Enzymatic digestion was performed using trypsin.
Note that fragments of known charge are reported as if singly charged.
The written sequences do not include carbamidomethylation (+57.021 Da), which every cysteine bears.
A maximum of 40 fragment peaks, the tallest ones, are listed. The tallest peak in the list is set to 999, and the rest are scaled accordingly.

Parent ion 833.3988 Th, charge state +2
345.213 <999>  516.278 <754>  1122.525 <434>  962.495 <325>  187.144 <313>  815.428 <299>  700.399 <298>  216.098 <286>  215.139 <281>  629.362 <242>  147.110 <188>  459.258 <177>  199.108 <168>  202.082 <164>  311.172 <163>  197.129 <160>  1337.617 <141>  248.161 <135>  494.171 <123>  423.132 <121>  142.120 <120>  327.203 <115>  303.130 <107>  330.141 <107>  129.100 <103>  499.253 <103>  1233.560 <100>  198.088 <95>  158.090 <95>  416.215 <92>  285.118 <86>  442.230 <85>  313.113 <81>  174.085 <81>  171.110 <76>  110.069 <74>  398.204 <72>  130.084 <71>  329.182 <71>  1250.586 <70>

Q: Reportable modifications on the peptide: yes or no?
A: None.

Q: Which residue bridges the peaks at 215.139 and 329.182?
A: The residue mass of asparagine (N) is 114.043, which matches the gap of 114.043.

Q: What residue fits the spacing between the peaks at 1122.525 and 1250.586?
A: Taking the difference yields 128.061, in agreement with glutamine (Q), residue mass 128.059.

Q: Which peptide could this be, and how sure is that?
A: ITNSQCFDAIGNPTK
Est. probability: 99%

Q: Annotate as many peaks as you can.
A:
| m/z | ion |
|---|---|
| 187.144 | a2 |
| 197.129 | b2-H2O |
| 198.088 | int. TN-H2O |
| 199.108 | int. PT |
| 202.082 | int. NS |
| 215.139 | b2 |
| 216.098 | int. TN |
| 248.161 | y2 |
| 285.118 | int. TNS-H2O |
| 303.130 | int. TNS |
| 311.172 | b3-H2O |
| 327.203 | y3-H2O |
| 329.182 | b3 |
| 330.141 | int. NSQ |
| 345.213 | y3 |
| 398.204 | b4-H2O |
| 416.215 | b4 |
| 423.132 | int. CFD |
| 442.230 | y4-NH3 |
| 459.258 | y4 |
| 494.171 | int. CFDA |
| 499.253 | y5-NH3 |
| 516.278 | y5 |
| 629.362 | y6 |
| 700.399 | y7 |
| 815.428 | y8 |
| 962.495 | y9 |
| 1122.525 | y10 |
| 1233.560 | y11-NH3 |
| 1250.586 | y11 |
| 1337.617 | y12 |

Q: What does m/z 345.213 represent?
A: m/z 345.213 is y3: the last 3 residues (PTK), charge 1+.